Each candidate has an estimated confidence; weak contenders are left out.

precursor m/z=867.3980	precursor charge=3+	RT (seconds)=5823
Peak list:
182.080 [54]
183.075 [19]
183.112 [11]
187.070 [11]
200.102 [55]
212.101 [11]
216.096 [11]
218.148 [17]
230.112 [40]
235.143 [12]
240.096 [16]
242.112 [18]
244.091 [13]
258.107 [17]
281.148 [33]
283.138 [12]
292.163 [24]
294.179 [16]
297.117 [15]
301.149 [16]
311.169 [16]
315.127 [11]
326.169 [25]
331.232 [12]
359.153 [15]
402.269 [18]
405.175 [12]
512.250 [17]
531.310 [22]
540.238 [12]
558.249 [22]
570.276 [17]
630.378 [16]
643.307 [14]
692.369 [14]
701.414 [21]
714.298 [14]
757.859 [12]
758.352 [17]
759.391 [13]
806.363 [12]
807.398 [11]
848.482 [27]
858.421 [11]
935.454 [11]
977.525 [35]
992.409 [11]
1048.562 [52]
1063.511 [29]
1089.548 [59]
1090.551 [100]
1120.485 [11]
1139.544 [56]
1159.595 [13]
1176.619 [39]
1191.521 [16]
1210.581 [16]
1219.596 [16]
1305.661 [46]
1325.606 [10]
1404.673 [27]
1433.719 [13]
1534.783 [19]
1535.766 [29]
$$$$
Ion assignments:
y1: 182.080
y2: 281.148
b2: 187.070
b8: 806.363
b11: 1120.485
b12: 1191.521
b5-NH3: 558.249
Rank 1: GEYKPSGSADQASQQSLYTASYVY [high, 90%]
Modifications: none; Molecular formula: C114H166N28O42; Calculated mass: 2599.1714 Da; Intensity explained: 11%; Taxon: Sparus aurata; Precursor neutral mass: 2599.172 Da

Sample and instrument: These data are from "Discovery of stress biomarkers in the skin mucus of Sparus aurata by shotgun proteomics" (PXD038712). The sample was prepared from Sparus aurata. Sample details: material: skin mucus; treatment: hypoxia. Peptides were generated by digestion with trypsin. The instrument used was Q Exactive.